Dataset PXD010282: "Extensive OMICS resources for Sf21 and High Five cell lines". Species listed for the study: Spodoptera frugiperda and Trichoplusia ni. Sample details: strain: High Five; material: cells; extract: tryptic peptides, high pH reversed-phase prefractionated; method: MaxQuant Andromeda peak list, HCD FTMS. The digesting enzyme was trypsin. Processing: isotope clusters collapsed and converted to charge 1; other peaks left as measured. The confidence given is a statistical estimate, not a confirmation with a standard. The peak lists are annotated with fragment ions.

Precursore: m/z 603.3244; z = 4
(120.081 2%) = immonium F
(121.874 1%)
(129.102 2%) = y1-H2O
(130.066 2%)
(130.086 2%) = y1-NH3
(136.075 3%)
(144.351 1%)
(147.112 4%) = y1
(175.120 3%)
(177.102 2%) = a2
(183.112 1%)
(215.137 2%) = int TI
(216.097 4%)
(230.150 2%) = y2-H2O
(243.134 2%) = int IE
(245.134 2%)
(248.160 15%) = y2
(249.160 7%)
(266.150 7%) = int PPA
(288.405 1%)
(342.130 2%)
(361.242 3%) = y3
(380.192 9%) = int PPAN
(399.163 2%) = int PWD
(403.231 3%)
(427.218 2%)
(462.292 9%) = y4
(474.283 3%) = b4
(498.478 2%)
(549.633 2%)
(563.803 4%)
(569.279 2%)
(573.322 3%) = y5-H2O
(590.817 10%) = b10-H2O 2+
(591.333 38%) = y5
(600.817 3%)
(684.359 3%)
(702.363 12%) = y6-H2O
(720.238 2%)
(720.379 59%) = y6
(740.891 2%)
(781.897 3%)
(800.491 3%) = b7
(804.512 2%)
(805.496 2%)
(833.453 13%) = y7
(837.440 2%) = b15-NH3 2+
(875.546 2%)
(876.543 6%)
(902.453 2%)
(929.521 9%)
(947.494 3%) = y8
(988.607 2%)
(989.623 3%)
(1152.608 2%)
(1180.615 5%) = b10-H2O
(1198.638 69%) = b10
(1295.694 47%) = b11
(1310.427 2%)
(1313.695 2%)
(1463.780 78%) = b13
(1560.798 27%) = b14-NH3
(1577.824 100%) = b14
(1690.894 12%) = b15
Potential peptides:
  GFLRPTKPWDPPANIEETITK | very high, 99%
Modified residues: none
Elemental formula: C111H172N28O32
Monoisotopic mass: 2409.2692 Da
Share of listed intensity explained: 86%
Cleavages seen: 12 of 20
Neutral mass: 2409.268 Da
Residues the ladder does not order: G1-R4, P5-K7, P8-D10, P12-A13